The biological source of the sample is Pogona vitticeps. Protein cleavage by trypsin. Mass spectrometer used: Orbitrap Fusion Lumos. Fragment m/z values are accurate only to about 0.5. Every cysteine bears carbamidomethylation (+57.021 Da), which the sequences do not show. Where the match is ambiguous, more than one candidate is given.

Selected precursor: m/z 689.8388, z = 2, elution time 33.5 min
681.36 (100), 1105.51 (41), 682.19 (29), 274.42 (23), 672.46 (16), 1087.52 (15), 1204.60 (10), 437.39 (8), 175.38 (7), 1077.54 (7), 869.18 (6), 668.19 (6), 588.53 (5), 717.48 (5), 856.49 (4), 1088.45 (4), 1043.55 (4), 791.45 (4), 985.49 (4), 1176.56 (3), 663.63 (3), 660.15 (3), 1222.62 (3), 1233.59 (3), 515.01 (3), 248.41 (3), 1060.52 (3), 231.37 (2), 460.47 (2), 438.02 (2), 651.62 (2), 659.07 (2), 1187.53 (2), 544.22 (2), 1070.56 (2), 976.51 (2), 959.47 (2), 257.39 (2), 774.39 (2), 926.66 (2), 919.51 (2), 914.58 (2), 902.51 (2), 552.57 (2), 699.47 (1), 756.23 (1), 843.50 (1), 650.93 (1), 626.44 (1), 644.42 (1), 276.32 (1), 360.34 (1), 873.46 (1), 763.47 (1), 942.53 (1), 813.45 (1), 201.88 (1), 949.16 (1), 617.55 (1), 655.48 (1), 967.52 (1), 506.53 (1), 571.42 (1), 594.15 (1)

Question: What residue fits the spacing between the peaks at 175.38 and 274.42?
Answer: The step is 99.04; valine (V) has residue mass 99.07 and matches it.

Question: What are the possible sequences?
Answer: QFTEREQGEVR
Confidence in the match: very high, 99%

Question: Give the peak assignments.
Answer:
m/z 175.38: y1
m/z 248.41: a2
m/z 274.42: y2
m/z 437.39: y7++
m/z 460.47: y4
m/z 588.53: y5
m/z 717.48: y6
m/z 791.45: b6
m/z 856.49: y7-NH3
m/z 985.49: y8-NH3
m/z 1077.54: a9
m/z 1087.52: b9-H2O
m/z 1105.51: b9
m/z 1187.53: b10-NH3
m/z 1204.60: b10
m/z 1233.59: y10-NH3